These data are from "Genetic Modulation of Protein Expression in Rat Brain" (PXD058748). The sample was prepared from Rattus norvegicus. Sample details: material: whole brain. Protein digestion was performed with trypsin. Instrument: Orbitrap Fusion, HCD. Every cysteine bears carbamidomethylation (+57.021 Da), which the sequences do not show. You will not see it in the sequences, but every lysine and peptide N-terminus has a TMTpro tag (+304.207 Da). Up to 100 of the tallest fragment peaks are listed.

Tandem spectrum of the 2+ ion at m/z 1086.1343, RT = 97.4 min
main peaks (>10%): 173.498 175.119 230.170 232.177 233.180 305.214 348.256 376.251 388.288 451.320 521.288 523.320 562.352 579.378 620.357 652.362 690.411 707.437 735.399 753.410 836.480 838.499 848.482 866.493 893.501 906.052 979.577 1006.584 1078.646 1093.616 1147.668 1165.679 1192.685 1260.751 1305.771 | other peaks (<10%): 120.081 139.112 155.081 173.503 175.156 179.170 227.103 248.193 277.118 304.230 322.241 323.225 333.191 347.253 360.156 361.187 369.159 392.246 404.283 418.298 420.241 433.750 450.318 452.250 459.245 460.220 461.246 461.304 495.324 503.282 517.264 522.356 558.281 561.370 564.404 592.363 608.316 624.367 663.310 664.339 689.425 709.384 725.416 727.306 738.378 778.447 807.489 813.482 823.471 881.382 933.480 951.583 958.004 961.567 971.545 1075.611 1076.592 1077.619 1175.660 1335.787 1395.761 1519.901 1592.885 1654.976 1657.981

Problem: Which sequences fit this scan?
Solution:
  AFETLIVSLGEQQK	0.99

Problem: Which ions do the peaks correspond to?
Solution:
Imm-F	120.081
internal-FE	277.118
cleaved tag	305.214
a(1)	348.256
b(1)	376.251
y(1)	451.320
a(2)	495.324
b(2)	523.320
y(2)-H2O	561.370
y(2)-NH3	562.352
y(2)	579.378
a(3)	624.367
b(3)	652.362
y(3)-H2O	689.425
y(3)-NH3	690.411
y(3)	707.437
a(4)	725.416
b(4)-H2O	735.399
b(4)	753.410
y(4)	836.480
a(5)	838.499
b(5)-H2O	848.482
b(5)	866.493
y(5)	893.501
a(6)	951.583
b(6)-H2O	961.567
b(6)	979.577
y(6)	1006.584
y(7)-H2O	1075.611
y(7)-NH3	1076.592
prec-NH3^2	1077.619
b(7)	1078.646
y(7)	1093.616
b(8)-H2O	1147.668
b(8)	1165.679
y(8)-NH3	1175.660
y(8)	1192.685
b(9)-H2O	1260.751
y(9)	1305.771
b(10)	1335.787
y(11)	1519.901
b(12)	1592.885

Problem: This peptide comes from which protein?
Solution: Lysosomal-trafficking regulator (Lyst, A0A8I6B436), residues 819 to 832; number of other genes with the same peptide: 2.

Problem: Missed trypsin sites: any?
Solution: None.